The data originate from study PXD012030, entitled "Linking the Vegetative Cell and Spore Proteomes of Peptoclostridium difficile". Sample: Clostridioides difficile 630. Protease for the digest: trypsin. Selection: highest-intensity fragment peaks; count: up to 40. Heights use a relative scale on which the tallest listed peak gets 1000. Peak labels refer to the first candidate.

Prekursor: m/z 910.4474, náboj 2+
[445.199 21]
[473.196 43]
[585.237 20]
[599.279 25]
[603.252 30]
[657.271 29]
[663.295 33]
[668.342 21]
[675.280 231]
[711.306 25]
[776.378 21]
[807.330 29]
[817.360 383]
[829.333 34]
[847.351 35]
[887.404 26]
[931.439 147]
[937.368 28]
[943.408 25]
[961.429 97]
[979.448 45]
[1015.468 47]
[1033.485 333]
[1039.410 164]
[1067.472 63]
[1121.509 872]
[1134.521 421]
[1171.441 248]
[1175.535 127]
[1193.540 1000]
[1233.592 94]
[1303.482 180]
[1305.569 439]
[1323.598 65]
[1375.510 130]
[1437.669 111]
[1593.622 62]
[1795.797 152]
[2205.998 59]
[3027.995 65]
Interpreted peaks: 663.295 = y6, 668.342 = b7-H2O, 776.378 = y7, 887.404 = y8-NH3, 1015.468 = y9-H2O, 1033.485 = y9, 1134.521 = y10, 1233.592 = y11
Leading candidate: VGEGPFVTEQINETGDK
Conf.: 90%
Elemental formula: C78H122N20O30; Calculated monoisotopic mass: 1818.8636 Da; Precursor error: +9.2 ppm; Source protein: Adenylosuccinate synthetase (purA, Q181Q7); Residues: 273-289; Species: Clostridioides difficile; Stretches of unproven order: V1-F6, E9-Q10, N12-K17